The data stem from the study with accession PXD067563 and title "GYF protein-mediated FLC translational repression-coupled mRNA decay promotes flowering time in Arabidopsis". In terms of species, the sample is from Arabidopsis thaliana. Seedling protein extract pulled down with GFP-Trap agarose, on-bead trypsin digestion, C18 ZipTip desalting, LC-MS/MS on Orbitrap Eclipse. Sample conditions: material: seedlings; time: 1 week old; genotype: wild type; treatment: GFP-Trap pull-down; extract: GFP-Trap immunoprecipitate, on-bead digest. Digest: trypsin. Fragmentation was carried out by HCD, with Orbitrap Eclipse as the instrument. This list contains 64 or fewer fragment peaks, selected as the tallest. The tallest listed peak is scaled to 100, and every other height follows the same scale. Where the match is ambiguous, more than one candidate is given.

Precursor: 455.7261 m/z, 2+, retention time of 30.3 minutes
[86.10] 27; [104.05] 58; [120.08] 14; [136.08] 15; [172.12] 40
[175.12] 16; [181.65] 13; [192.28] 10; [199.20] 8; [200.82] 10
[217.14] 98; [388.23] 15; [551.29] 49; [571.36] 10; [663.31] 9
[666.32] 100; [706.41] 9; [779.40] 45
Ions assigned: 175.12 y1, 388.23 y3, 551.29 y4, 666.32 y5, 779.40 y6, 217.14 a2, 86.10 L/I immonium, 104.05 M immonium, 136.08 Y immonium
Candidate: MLDYNVR (99%)
Mods: none | Calculated mass: 909.4378 Da | Precursor mass error: -0.2 ppm | Explained intensity: 78% | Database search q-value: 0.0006 | Residues whose order the peaks leave open: N5-V6